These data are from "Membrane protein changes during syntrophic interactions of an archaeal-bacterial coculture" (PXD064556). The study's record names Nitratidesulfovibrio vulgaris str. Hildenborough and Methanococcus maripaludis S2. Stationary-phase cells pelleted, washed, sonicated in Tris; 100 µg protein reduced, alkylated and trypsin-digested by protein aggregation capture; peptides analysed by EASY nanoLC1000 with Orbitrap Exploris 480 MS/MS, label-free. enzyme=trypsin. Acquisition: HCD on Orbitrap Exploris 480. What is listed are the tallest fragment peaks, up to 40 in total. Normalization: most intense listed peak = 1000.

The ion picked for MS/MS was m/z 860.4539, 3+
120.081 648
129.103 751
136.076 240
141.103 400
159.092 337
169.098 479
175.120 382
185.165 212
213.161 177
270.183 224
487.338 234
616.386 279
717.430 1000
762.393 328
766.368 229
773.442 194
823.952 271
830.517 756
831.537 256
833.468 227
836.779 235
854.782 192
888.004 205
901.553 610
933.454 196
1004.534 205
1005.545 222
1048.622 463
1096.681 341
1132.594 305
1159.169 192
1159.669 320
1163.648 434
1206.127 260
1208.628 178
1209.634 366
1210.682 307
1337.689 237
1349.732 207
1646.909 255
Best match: APFSDTWKPVTWDFALTEIAKR
Conf.: 99%
Also possible: -
PTMs: none | Molecular formula: C122H179N29O33 | Monoisotopic mass: 2578.3220 Da | Intensity explained: 63% | Backbone bonds with an ion: 14 of 21 | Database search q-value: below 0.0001 | Species: Nitratidesulfovibrio vulgaris | Order not shown by the fragments: S4-W7, P9-T11, I19-K21
Peak annotations:
120.081 648 imm F
129.103 751 ?
136.076 240 ?
141.103 400 a2
159.092 337 imm W
169.098 479 b2
175.120 382 y1
185.165 212 ?
213.161 177 ?
270.183 224 ?
487.338 234 y4
616.386 279 y5
717.430 1000 y6
762.393 328 ?
766.368 229 b13 2+
773.442 194 ?
823.952 271 y14 2+
830.517 756 y7
831.537 256 ?
833.468 227 ?
836.779 235 y21 3+
854.782 192 prec-NH3 3+
888.004 205 y15 2+
901.553 610 y8
933.454 196 b8
1004.534 205 ?
1005.545 222 ?
1048.622 463 y9
1096.681 341 ?
1132.594 305 y19 2+
1159.169 192 ?
1159.669 320 ?
1163.648 434 y10
1206.127 260 y20 2+
1208.628 178 ?
1209.634 366 ?
1210.682 307 ?
1337.689 237 ?
1349.732 207 y11
1646.909 255 y14